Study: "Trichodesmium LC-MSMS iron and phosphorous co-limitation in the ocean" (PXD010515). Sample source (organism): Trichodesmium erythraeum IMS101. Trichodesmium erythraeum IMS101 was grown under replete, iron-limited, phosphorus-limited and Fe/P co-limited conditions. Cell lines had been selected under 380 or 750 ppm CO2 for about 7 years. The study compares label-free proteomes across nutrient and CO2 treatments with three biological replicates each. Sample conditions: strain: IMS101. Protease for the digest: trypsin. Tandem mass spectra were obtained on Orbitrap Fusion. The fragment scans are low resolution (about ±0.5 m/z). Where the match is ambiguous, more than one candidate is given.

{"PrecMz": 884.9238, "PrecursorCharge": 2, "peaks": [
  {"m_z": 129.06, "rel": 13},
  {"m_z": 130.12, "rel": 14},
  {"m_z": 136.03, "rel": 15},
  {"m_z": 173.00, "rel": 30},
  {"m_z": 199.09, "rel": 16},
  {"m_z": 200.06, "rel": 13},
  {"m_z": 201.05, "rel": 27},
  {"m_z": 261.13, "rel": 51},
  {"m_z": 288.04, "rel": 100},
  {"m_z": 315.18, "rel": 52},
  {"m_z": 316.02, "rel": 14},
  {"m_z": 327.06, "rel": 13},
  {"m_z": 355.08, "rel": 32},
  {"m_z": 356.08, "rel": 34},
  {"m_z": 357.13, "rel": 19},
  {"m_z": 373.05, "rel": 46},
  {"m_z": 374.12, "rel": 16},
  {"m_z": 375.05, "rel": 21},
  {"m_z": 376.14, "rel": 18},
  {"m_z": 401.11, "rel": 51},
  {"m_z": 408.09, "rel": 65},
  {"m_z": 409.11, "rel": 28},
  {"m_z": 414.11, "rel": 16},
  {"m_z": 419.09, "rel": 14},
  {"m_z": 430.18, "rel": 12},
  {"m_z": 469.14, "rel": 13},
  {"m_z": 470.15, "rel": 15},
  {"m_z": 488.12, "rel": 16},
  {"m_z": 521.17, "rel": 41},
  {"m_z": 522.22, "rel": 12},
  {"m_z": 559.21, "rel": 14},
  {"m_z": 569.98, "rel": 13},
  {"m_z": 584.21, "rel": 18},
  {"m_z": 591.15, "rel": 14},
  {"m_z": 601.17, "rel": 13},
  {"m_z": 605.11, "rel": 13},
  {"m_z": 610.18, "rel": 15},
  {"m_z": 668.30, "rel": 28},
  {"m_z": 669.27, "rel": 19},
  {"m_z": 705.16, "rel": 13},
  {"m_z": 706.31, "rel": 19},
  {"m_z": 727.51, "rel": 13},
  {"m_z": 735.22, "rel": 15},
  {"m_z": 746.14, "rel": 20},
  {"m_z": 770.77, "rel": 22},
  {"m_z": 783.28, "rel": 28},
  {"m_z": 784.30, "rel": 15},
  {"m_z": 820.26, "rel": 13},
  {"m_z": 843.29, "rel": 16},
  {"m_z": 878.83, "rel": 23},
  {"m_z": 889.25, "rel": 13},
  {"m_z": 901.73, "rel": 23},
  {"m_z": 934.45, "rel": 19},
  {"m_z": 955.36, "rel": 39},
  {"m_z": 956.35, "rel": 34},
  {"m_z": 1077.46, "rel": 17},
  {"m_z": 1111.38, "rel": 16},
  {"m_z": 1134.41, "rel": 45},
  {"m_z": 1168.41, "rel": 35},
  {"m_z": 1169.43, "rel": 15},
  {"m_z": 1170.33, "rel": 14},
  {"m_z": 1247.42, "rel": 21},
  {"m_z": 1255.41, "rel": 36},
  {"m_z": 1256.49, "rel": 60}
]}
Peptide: GDDILSGGVGDDFLFGGK (confidence 0.99)
Chemical formula: C78H117N19O28
Theoretical neutral mass: 1767.8315 Da
Share of listed intensity explained: 42%
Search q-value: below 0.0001
Precursor neutral mass: 1767.833 Da
Peaks accounted for: {"b3": 288.04, "y4": 408.09, "y3": 261.13, "b4": 401.11, "a4": 373.05, "y5": 521.17, "y9": 955.36, "y13": 1255.41, "y12": 1168.41, "b2": 173.00, "y6": 668.30, "y7": 783.28, "a10": 843.29, "y11": 1111.38, "y12 13C": 1169.43, "y7 13C": 784.30, "y1-H2O": 129.06, "b6": 601.17, "y5 13C": 522.22}